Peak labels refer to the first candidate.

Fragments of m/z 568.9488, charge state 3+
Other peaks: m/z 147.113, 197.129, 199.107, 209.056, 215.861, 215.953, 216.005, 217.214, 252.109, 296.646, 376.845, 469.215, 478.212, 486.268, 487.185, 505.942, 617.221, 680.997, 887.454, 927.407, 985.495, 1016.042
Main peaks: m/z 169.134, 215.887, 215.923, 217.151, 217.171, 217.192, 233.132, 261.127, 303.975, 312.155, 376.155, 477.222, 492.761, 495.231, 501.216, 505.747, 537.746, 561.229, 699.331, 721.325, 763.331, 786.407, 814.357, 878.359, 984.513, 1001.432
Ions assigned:
y1	147.113
b2	252.109
b6^2	296.646
b5-H2O	477.222
y4	486.268
y9^2	492.761
b5	495.231
b11-NH3^2	537.746
b7	721.325
y7	786.407
y8	887.454
y9	984.513
Peptide: HNGSVPEPTTAQTHTK 0.99
Mods: none
Molecular formula: C71H113N23O26
Theoretical neutral mass: 1703.8227 Da
Error: +1.1 ppm
Intensity explained: 19%
Backbone bonds with an ion: 8 of 15
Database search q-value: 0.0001
Protein's organism: Danio rerio
Observed mass: 1703.825 Da
Order not shown by the fragments: H1-N2, G3-V5, T10-Q12, T13-T15

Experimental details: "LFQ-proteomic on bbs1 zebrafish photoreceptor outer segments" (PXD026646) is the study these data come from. Sample origin: Danio rerio. Sample conditions: material: photoreceptor outer segments (retina); genotype: bbs1 knockout; time: adult, 5 months; extract: sucrose gradient enriched outer segments. The peptides come from proteins digested with trypsin. Measured on Q Exactive HF (HCD).